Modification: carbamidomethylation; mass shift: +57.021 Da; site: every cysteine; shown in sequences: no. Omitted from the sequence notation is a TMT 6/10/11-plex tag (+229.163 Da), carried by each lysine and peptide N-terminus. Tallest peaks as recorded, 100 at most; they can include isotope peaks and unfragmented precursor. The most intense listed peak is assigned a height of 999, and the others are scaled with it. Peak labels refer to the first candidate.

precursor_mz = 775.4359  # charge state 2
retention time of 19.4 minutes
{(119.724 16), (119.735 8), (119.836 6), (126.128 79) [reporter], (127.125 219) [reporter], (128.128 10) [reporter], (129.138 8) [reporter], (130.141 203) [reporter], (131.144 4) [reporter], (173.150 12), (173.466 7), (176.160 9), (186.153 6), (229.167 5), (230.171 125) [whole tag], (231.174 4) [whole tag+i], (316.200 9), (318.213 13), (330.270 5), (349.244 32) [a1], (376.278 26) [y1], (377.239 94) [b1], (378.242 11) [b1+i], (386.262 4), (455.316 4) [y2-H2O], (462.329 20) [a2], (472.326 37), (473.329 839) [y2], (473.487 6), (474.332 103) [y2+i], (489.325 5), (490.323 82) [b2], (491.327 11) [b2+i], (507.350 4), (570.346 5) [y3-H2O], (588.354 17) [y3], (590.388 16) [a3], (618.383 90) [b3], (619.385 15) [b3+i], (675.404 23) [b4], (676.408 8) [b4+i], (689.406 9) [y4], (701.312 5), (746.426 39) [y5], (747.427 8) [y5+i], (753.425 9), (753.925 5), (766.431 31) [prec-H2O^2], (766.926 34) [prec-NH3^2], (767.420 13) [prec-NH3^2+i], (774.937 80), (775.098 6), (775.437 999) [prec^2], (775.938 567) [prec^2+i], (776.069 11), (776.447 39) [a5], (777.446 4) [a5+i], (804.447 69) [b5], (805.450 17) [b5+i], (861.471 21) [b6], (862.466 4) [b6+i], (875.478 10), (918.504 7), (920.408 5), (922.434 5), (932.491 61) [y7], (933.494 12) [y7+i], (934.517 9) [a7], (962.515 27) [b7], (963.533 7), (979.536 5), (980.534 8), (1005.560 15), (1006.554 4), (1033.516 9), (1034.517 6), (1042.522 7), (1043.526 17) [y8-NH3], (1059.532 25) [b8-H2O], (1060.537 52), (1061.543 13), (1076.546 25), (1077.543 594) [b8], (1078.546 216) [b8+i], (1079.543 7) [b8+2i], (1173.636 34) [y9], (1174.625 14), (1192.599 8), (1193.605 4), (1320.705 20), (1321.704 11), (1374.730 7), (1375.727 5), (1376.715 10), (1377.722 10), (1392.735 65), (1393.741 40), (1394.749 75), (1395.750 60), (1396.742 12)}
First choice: FLQGEGTDPK
ID confidence: 0.99
Other possibilities: none
Formula: C64[13C]8H114N14[15N]2O21; Precursor mass error: +1.2 ppm; Matched intensity: 86%; Stretches of unproven order: none

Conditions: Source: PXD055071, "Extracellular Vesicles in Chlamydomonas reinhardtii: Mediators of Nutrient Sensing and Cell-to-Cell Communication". Species sampled: Chlamydomonas reinhardtii. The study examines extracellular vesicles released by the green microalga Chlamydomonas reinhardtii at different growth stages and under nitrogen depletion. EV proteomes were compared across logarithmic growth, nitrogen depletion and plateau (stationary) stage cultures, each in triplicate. Sample conditions: material: extracellular vesicles from culture medium. The digestion used trypsin. MS instrument: Orbitrap Fusion | fragmentation: HCD.